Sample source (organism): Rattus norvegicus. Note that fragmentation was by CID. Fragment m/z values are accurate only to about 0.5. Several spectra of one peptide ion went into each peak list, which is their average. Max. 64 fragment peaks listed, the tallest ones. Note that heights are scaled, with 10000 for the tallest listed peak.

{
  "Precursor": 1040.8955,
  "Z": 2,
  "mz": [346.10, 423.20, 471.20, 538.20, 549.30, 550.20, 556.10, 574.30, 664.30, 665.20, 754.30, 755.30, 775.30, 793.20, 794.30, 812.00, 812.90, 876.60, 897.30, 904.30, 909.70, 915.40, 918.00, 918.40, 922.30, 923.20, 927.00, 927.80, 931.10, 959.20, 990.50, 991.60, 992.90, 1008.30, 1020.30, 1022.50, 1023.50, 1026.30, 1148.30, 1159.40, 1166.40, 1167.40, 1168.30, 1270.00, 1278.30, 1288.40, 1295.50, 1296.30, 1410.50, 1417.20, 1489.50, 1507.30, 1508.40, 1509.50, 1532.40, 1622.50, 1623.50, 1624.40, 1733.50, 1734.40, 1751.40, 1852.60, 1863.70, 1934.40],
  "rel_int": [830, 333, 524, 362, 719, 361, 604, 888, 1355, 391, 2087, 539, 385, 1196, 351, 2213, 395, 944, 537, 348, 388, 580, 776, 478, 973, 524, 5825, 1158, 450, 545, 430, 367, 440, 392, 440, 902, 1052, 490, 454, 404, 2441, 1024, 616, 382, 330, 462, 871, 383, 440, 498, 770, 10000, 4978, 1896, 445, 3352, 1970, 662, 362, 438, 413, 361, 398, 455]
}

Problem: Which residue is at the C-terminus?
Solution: That is lysine (K).

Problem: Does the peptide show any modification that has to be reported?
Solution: No reportable modification.

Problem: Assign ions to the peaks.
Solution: y5 (549.30), y6 +D (664.30), y7 +E (793.20), y8 +E (922.30), y10 +ED (1166.40), y11 +E (1295.50), y12 +D (1410.50), y13 +P (1507.30), y13 2+ (754.30), y14 +D (1622.50), y14 2+ (812.00), y15 +E (1751.40), y15 2+ (876.60), y16 +T (1852.60), y16 2+ (927.00), b5 (574.30), b8 +PDE (915.40), b10 +ED (1159.40), b11 +E (1288.40), b13 +ED (1532.40), b16 +SDE (1863.70), y7-H2O (775.30), y8-H2O (904.30), y9-NH3 (1020.30), y10-H2O (1148.30), y11-NH3 (1278.30), y13-H2O (1489.50), y15-H2O (1733.50), b5-H2O (556.10), b8-H2O (897.30), b9-H2O (1026.30), y6 13C (665.20), y7 13C (794.30), y8 13C (923.20), y10 13C (1167.40), y11 13C (1296.30), y13 13C (1508.40), y14 13C (1623.50)

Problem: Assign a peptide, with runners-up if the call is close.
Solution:
1. EVTEDPDEEDEEDSDEAK | 99%

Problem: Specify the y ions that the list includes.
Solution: y5, y6, y7, y8, y10, y11, y12, y13, y14, y15 and y16.

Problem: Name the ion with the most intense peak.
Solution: m/z 1507.30 is identified as y13, representing the last 13 residues (PDEEDEEDSDEAK), charge 1+.

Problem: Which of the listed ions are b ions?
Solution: b5, b8, b10, b11, b13 and b16.

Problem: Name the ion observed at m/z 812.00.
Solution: m/z 812.00 = y14 2+; the last 14 residues (DPDEEDEEDSDEAK), charge 2+.